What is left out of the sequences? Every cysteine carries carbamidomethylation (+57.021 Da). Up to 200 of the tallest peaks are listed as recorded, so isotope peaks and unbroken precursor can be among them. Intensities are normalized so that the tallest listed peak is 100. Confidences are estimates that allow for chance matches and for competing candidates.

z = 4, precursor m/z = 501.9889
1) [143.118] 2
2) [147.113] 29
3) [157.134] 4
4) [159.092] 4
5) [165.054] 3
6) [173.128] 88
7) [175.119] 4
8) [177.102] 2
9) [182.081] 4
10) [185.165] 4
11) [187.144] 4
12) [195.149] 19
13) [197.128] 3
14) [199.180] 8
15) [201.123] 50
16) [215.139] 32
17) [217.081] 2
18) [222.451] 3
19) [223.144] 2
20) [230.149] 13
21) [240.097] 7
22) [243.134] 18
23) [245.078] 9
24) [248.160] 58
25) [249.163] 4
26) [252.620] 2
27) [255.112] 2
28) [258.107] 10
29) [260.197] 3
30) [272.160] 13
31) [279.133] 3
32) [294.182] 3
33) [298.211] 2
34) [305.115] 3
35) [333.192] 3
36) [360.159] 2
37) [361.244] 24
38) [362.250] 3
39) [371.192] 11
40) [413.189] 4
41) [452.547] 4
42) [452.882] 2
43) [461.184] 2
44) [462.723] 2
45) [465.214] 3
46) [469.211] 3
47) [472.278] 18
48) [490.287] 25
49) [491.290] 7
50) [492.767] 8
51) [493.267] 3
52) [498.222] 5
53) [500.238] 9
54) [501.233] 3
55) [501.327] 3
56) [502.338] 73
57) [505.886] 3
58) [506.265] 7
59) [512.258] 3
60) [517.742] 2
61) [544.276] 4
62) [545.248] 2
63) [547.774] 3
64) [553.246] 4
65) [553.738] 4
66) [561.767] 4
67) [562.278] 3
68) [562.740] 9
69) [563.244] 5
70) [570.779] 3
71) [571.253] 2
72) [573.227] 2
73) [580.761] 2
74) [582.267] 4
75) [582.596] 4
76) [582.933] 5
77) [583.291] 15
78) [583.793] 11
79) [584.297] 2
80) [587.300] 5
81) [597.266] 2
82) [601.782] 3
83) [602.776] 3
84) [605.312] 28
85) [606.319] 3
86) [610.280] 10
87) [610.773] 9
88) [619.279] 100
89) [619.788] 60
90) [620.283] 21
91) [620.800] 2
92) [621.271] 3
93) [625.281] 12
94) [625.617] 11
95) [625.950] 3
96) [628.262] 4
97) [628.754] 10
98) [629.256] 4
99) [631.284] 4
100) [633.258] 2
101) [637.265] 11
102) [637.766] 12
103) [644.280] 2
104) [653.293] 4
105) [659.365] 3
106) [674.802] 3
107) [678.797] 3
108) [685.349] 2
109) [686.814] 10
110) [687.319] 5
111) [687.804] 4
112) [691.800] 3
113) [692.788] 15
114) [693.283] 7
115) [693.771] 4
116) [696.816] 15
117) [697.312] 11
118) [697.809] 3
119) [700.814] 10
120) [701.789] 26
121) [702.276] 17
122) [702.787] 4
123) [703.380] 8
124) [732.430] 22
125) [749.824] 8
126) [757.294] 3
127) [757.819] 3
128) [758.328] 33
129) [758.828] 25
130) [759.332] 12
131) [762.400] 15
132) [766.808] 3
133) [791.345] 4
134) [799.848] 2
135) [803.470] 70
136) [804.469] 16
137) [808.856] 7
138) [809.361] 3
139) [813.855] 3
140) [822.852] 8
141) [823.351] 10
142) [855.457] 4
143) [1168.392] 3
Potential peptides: {"IEQELSTVIADYDEITK with a calcium ion in place of two protons (+37.947 Da); the site is not settled": "strong, 90%"}
Protein match: Paramyosin (PSYICH_LOCUS13448, A0A9P0GES1) | Neutral mass: 2003.926 Da
Ions assigned:
mz,ion
147.113,y1
248.160,y2
361.244,y3
490.287,y4
605.312,y5
461.184,y7²⁺
553.246,y9²⁺
602.776,y10²⁺
653.293,y11²⁺
696.816,y12²⁺
243.134,b2
371.192,b3
500.238,b4
230.149,y2-H2O
472.278,y4-H2O
587.300,y5-H2O
687.804,y12-H2O²⁺
215.139,a2
249.163,y2 M+1
362.250,y3 M+1
491.290,y4 M+1
606.319,y5 M+1
697.312,y12²⁺ M+1
697.809,y12²⁺ M+2

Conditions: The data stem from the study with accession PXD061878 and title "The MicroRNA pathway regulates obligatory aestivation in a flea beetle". Organism: Psylliodes chrysocephalus. The sample: material: whole body, adult females (pool of 4). enzyme=trypsin. MS2 spectra: HCD, acquired on Q Exactive.